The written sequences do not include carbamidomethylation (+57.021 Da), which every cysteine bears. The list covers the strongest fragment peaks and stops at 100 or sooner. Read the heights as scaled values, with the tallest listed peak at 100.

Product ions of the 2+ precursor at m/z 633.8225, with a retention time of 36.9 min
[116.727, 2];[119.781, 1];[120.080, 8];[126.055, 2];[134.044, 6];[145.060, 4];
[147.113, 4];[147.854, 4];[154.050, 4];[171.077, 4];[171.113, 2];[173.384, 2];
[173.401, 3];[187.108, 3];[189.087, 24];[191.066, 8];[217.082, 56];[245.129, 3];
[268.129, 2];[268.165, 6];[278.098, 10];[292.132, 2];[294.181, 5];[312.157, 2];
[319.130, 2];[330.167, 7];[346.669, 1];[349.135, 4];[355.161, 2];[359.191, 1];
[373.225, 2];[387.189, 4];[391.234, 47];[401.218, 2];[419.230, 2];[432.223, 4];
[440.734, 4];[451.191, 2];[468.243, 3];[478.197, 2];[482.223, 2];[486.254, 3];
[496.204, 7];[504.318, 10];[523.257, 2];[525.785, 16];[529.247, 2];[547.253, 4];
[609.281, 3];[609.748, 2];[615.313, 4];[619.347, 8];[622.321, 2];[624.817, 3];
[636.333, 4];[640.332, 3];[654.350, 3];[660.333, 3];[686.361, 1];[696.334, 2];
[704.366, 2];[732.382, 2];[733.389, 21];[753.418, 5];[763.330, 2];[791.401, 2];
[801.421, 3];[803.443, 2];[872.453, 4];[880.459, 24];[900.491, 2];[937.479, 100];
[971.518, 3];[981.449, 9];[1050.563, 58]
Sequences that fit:
#1 SELGFNDLPFK (0.99)
Modifications: none
Chemical formula: C59H87N13O18
Theoretical neutral mass: 1265.6292 Da
Precursor mass error: +1.0 ppm
Explained intensity: 72%
Cleavages seen: 9 of 10
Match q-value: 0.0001
Taxon: Ferrimicrobium acidiphilum
Measured neutral mass: 1265.630 Da
Order not shown by the fragments: S1-E2
Peak labels:
* 120.080 = Imm-F
* 147.113 = y_1
* 171.113 = internal-LG
* 189.087 = a_2
* 217.082 = b_2
* 245.129 = internal-PF
* 294.181 = y_2
* 312.157 = b_3-H2O
* 330.167 = b_3
* 359.191 = a_4
* 373.225 = y_3-H2O
* 387.189 = b_4
* 391.234 = y_3
* 432.223 = y_7-NH3^2
* 440.734 = y_7^2
* 504.318 = y_4
* 525.785 = y_9^2
* 619.347 = y_5
* 624.817 = precursor-H2O^2
* 733.389 = y_6
* 763.330 = b_7
* 880.459 = y_7
* 937.479 = y_8
* 1050.563 = y_9

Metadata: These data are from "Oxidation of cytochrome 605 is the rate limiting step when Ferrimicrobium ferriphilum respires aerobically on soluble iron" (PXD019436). The biological material was derived from Ferrimicrobium acidiphilum DSM 19497. Conditions of this sample: run type: fraction series; strain: DSM 19497; material: cells; fraction: basic reverse phase fraction 10. The sample was digested using trypsin. Instrument and fragmentation method: Orbitrap Fusion, HCD.